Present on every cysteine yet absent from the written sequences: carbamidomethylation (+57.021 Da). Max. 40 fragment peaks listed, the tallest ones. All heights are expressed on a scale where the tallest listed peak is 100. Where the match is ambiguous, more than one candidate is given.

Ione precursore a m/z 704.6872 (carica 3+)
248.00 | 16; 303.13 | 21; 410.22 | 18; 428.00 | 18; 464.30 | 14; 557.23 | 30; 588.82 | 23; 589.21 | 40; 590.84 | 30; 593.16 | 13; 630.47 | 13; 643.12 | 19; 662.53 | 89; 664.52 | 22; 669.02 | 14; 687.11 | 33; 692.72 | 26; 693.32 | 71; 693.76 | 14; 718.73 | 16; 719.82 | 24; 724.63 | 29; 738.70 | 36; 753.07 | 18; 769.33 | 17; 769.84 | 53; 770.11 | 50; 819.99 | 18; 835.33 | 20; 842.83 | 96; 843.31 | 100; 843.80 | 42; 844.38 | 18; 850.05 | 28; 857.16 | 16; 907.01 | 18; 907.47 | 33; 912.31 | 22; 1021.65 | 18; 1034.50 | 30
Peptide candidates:
#1 EGLQFTLFRPFNWM[Oxidation]GPR (highly likely)
Calculated mass: 2111.0411 Da; Precursor error: -0.6 ppm; Intensity explained: 31%; Protein: Bifunctional polymyxin resistance protein ArnA (arnA, Q8XDZ3); Protein's organism: Escherichia coli; Measured neutral mass: 2111.040 Da
Fragment assignments: y13++ = 843.31, y10++ or y5 = 662.53, y12++ = 769.84, y9++ = 589.21, b5-H2O = 557.23, y14++ = 907.01, b4-H2O = 410.22, y11++ = 718.73, b11++ = 669.02

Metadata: The sample was prepared from Escherichia coli. Recorded for this sample: material: cells. The protease here was trypsin. Spectra from LTQ Orbitrap Elite. Low-resolution MS/MS; allow 0.5 m/z on fragment masses.